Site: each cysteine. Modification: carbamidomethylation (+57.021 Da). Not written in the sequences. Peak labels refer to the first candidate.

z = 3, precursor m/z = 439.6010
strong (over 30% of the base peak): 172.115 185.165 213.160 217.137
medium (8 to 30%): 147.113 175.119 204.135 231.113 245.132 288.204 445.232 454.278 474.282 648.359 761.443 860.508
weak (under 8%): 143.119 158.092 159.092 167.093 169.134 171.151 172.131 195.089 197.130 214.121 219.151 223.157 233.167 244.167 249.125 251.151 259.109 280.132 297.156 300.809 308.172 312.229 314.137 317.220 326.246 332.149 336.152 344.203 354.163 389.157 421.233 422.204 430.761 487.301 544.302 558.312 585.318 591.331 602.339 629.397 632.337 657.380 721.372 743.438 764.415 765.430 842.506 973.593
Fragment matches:
- a2, 217.137
- int(IV-CO), 185.165
- int(IV), 213.160
- y7, 761.443
- y8, 860.508
- y6, 648.359
- b2, 245.132
- y4, 454.278
- y2, 204.135
- y1, 147.113
- int(LGHH), 445.232
- int(VIV), 312.229
- int(HL), 251.151
- y9, 973.593
- b3, 344.203
- y8^2, 430.761
- int(IVI), 326.246
- int(GHH), 332.149
- y3, 317.220
- y5, 591.331
- int(LGH), 308.172
- int(GH), 195.089
- y9^2, 487.301
- int(HL-CO), 223.157
- int(GH-CO), 167.093
Hits:
1. MIVIVLGHHLGK (very high, 99%)
Mods: none
Elemental formula: C61H105N17O13S
Calculated mass: 1315.7798 Da
Precursor error: +1.0 ppm
Intensity explained: 67%
Cleavages seen: 10 of 11
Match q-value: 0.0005
Stretches of unproven order: M1-I2

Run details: Sample source (organism): Rattus norvegicus. enzyme=trypsin. Mass spectrometer Q Exactive, fragmentation HCD.